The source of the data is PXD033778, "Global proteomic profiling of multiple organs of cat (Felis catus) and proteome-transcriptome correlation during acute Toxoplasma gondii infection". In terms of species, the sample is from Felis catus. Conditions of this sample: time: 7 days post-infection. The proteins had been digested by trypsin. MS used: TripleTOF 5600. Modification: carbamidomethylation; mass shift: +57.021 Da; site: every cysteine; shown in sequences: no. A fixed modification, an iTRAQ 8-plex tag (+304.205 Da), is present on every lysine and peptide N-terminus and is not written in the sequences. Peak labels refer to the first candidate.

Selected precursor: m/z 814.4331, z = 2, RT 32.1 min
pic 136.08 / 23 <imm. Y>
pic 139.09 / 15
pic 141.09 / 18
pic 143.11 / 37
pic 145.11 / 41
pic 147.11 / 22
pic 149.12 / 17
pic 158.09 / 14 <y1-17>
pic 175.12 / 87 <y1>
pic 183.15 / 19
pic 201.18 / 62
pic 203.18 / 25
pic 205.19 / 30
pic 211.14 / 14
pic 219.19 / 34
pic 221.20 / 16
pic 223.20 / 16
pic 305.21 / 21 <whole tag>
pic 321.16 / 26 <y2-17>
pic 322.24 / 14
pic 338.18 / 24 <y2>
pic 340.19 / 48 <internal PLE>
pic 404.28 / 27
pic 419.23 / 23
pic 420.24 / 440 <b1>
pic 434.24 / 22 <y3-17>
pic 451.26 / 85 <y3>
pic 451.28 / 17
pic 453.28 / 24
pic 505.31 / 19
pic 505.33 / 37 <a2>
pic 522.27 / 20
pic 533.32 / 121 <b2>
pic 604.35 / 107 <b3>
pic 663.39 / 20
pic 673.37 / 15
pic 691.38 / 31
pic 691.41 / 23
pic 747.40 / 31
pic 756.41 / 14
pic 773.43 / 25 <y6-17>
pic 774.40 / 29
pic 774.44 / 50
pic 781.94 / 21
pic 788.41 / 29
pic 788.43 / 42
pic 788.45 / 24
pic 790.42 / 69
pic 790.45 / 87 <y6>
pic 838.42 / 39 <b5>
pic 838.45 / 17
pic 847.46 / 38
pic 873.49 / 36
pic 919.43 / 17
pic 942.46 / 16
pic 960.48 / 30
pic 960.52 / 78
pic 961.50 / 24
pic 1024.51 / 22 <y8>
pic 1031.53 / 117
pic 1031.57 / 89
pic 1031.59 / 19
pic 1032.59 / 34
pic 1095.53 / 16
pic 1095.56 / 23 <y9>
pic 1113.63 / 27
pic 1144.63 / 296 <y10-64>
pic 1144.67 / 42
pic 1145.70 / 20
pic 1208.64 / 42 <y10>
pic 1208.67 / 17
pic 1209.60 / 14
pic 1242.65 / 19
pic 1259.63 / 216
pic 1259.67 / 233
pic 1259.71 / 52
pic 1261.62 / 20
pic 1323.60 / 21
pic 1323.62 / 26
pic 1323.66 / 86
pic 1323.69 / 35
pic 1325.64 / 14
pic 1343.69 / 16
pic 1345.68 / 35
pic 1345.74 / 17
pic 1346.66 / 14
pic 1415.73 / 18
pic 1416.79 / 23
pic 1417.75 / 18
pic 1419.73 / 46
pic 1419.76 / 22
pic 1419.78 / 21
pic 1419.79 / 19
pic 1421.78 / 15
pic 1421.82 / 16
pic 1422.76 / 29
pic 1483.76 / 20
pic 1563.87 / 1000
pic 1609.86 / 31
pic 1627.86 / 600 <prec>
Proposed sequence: DIASM[+15.9949]PLELYR
Assignment confidence: confident, 99%
Mods: oxidation on M5; Monoisotopic mass: 1626.8594 Da; Intensity explained: 38%; Protein match: VWFA domain-containing protein (COL6A2, A0ABI8AFK9); Location: 208-218; Species: Felis catus; Neutral mass: 1626.852 Da; Residues the ladder does not order: S4-M5, P6-E8